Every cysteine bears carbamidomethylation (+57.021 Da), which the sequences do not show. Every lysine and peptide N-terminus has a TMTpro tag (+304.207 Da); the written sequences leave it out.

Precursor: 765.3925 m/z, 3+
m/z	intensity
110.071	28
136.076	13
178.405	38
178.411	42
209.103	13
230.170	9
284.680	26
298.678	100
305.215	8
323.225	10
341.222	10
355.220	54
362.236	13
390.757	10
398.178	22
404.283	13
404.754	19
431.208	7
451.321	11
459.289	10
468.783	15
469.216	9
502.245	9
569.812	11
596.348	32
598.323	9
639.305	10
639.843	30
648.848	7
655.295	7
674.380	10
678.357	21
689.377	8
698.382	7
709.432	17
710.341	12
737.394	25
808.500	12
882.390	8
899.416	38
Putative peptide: GPHLVQSDGTVPFWAHAGN (confidence 0.99)
Precursor mass error: -0.3 ppm; Bond coverage: 13 of 18; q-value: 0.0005; Protein's organism: Homo sapiens; Cleavage: one end was not made by the enzyme; Order not shown by the fragments: S7-D8, P12-F13, H16-N19
Identified fragments:
110.071 → H immonium
209.103 → internal AH
298.678 → b3 2+
305.215 → whole tag
355.220 → b4 2+
362.236 → b1
398.178 → y4
404.754 → b5 2+
431.208 → internal PFW
459.289 → b2
468.783 → b6 2+
469.216 → y5
502.245 → internal PFWA
569.812 → b8 2+
596.348 → b3
598.323 → b9 2+
639.305 → internal PFWAH
639.843 → b10-H2O 2+
648.848 → b10 2+
655.295 → y6
689.377 → b11-H2O 2+
698.382 → b11 2+
709.432 → b4
710.341 → internal PFWAHA
808.500 → b5
882.390 → y8-NH3
899.416 → y8

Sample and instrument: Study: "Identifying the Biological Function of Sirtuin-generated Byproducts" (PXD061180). Organism of origin: Homo sapiens. Conditions of this sample: strain: HCT116; material: cell lysate; extract: soluble fraction after 48-58 °C heat gradient; multiplexed treatments: water control, O-acetyl-ADP-ribose, ADP-ribose, nicotinamide, NAD, AMP (1 mM each). Proteins were cut into peptides with trypsin. The peptide ions were fragmented by HCD; the mass spectrometer was Orbitrap Fusion Lumos.